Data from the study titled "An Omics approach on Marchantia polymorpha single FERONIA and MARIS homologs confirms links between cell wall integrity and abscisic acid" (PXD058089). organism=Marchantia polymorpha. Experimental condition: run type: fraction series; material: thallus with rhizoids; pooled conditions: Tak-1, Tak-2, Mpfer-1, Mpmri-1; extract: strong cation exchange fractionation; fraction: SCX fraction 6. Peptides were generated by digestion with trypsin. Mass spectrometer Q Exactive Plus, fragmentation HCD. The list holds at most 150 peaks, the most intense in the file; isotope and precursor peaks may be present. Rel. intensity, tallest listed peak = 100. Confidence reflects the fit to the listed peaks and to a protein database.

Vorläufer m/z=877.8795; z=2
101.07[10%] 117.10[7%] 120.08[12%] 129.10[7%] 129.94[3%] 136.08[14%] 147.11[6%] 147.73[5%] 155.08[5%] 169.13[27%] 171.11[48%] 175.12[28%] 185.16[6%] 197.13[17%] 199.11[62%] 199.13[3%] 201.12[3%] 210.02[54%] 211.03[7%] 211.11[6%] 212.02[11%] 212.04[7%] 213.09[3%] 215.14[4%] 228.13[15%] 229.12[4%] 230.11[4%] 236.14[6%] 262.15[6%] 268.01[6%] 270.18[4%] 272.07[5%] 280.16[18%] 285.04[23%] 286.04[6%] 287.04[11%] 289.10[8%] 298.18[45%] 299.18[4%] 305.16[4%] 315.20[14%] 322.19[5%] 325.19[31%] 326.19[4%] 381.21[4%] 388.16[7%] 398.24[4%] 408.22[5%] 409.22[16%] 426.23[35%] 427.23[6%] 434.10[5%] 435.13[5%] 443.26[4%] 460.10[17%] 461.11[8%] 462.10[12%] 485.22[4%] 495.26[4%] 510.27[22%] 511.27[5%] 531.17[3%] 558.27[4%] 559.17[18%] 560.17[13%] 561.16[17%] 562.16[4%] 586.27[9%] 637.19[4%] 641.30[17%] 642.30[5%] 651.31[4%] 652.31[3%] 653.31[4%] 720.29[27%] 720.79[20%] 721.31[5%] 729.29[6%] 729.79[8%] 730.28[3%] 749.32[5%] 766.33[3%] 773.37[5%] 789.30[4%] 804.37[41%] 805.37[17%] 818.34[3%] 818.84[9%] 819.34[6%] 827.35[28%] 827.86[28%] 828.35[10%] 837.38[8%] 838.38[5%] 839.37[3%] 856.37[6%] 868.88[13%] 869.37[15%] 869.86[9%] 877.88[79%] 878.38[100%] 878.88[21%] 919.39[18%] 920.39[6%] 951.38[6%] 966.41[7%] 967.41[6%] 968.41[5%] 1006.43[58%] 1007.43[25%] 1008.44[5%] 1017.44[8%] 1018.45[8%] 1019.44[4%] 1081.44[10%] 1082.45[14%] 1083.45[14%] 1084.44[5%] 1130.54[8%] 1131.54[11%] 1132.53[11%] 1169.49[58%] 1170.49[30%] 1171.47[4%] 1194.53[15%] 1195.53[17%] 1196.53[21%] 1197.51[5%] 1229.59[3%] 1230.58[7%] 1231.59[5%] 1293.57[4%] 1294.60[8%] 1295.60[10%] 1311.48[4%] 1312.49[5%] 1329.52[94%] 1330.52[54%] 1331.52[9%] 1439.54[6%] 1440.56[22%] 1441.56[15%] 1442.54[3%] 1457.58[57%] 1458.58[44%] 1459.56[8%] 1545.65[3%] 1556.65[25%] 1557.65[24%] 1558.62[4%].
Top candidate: TPVQC[+57.0215]YSDYMTSFR
Confidence: near certain, 99%
Modified residues: carbamidomethylation on C5
Chemical formula: C76H111N19O25S2
Calculated mass: 1753.7440 Da
Bonds covered: 13 of 13
Protein match: Beta-amylase (AXG93_4346s1230, A0A176WRX4)
Organism: Marchantia polymorpha
Observed mass: 1753.744 Da
Order not shown by the fragments: none
Annotated peaks:
  878.38 precursor^2 13C
  1329.52 y10
  877.88 precursor^2
  199.11 b2
  1169.49 y9
  1006.43 y8
  1457.58 y11
  1330.52 y10 13C
  171.11 a2
  298.18 b3
  1458.58 y11 13C
  804.37 y6
  426.23 b4
  325.19 int(PVQ)
  1170.49 y9 13C
  827.86 y13^2 13C
  827.35 y13^2
  175.12 y1
  720.29 y11-H2O^2
  169.13 int(PV-CO)
  1007.43 y8 13C
  1556.65 y12
  1557.65 y12 13C
  1440.56 y11-NH3
  510.27 y4
  878.88 precursor^2 13C2
  720.79 y11-H2O^2 13C
  280.16 b3-H2O
  919.39 y7
  197.13 int(PV)
  805.37 y6 13C
  641.30 y5
  409.22 y3
  228.13 int(VQ)
  869.37 precursor-H2O^2 13C
  1441.56 y11-NH3 13C
  136.08 immonium Y
  868.88 precursor-H2O^2
  120.08 immonium F
  828.35 y13^2 13C2
  101.07 immonium Q
  586.27 b5
  818.84 y13-NH3^2
  1331.52 y10 13C2
  729.79 y11^2 13C
  289.10 int(QC[+57.0215])
  388.16 int(VQC[+57.0215])
  819.34 y13-NH3^2 13C
  729.29 y11^2
  427.23 b4 13C
  920.39 y7 13C
  1312.49 y10-NH3
  642.30 y5 13C
  322.19 y2
  1008.44 y8 13C2
  511.27 y4 13C
  408.22 b4-H2O
  398.24 a4
  299.18 b3 13C
  485.22 int(PVQC[+57.0215])
  270.18 a3
  558.27 a5
  305.16 y2-NH3
  326.19 int(PVQ) 13C